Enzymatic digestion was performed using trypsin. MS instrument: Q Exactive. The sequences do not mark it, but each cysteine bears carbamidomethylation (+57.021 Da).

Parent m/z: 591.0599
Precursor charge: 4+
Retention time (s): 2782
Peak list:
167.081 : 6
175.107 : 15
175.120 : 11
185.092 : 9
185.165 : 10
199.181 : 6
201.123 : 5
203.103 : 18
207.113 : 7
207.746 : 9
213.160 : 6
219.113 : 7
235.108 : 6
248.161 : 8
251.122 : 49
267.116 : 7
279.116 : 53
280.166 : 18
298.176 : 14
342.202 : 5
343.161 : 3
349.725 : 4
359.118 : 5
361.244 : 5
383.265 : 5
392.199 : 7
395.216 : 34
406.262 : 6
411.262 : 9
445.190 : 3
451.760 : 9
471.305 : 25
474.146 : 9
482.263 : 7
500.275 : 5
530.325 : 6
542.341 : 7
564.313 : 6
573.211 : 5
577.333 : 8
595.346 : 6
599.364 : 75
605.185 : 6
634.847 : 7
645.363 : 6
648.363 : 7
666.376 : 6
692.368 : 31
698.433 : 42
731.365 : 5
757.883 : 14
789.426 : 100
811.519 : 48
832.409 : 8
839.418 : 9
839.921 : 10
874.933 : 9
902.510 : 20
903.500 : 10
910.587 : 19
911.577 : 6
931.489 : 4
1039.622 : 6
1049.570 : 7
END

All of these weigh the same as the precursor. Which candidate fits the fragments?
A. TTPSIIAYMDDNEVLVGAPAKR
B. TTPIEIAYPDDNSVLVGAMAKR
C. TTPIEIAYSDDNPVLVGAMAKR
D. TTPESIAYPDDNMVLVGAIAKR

Best fit: A

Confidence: 0.99
Ion assignments:
| m/z | ion |
|---|---|
| 175.107 | a2 |
| 175.120 | y1 |
| 185.092 | b2-H2O |
| 185.165 | VL-CO internal |
| 201.123 | SI internal |
| 203.103 | b2 |
| 207.113 | AY-CO internal |
| 213.160 | VL internal |
| 235.108 | AY internal |
| 280.166 | PSI-H2O internal |
| 298.176 | PSI internal |
| 342.202 | EVL internal |
| 343.161 | NEV internal |
| 349.725 | y7++ |
| 359.118 | DNE internal |
| 406.262 | y8++ |
| 411.262 | PSII internal |
| 471.305 | y4 |
| 474.146 | DDNE internal |
| 482.263 | b5-H2O |
| 500.275 | b5 |
| 542.341 | y5 |
| 577.333 | y11++ |
| 595.346 | b6-H2O |
| 599.364 | y6 |
| 634.847 | y12++ |
| 645.363 | PSIIAY internal |
| 666.376 | b7-H2O |
| 692.368 | y13++ |
| 698.433 | y7 |
| 757.883 | y14++ |
| 811.519 | y8 |
| 839.418 | y15++ |
| 839.921 | y15++ isotope |
| 874.933 | y16++ |
| 910.587 | y9 |
| 931.489 | y17++ |
| 1039.622 | y10 |